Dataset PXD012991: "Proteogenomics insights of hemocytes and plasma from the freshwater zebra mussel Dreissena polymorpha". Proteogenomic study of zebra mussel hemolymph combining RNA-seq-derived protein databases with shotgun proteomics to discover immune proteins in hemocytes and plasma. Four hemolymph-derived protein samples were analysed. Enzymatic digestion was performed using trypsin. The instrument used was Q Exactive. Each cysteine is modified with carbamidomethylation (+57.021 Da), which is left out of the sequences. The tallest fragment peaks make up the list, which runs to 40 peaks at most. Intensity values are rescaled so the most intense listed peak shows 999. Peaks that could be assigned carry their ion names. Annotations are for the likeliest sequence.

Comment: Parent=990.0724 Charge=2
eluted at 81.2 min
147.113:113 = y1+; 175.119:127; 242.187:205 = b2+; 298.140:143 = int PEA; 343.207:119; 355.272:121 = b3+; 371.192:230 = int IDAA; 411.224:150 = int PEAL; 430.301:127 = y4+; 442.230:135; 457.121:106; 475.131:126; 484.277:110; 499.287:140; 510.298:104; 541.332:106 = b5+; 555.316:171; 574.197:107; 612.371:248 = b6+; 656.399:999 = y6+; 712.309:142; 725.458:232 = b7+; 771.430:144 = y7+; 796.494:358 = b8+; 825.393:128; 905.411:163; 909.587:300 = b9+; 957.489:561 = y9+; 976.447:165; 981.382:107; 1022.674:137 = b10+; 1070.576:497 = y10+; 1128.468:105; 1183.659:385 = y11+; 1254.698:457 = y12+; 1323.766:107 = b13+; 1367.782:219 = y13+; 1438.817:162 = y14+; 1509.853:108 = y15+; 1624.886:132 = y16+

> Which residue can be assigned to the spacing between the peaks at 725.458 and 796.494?
It works out to 71.036, which fits alanine (A) (residue mass 71.037).

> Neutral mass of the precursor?
1978.130 Da, found by subtracting 1.00728 from the m/z and multiplying the difference by 2.

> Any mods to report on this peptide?
Nope.

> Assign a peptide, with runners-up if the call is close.
LKIDAALAILGEDPEALVK 0.99

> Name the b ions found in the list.
b2, b3, b5, b6, b7, b8, b9, b10 and b13.